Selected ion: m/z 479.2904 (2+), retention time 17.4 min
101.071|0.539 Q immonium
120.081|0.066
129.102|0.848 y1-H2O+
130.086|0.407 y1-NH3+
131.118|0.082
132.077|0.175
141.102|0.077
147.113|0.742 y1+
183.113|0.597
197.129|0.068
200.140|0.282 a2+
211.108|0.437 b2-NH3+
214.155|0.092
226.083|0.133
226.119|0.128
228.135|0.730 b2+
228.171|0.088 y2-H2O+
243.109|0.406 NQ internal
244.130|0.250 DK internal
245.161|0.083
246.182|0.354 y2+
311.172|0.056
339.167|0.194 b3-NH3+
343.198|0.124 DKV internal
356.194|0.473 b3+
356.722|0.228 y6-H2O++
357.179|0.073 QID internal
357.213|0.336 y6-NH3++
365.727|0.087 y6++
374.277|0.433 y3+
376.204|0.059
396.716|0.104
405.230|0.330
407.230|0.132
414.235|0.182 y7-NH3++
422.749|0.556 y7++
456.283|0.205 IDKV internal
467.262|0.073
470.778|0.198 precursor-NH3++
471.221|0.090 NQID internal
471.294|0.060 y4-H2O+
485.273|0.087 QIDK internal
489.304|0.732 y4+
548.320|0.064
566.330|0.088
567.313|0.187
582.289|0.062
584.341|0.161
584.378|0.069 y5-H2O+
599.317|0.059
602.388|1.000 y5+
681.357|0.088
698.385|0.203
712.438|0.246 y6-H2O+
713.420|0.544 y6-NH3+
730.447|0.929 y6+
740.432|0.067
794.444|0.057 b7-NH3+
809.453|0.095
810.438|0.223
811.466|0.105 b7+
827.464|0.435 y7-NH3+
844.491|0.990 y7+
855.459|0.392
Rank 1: LNQIDKVK
P(correct): 0.99
Close rivals: none
PTMs: none; Elemental formula: C42H76N12O13; Precursor mass error: +0.8 ppm; From protein: Alpha-2-HS-glycoprotein (Ahsg, P29699); Location: 60-67; Organism: Mus musculus

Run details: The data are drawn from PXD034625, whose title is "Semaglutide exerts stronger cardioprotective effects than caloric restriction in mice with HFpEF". This one is from Mus musculus. Proteolysis: trypsin. The data were collected using HCD fragmentation.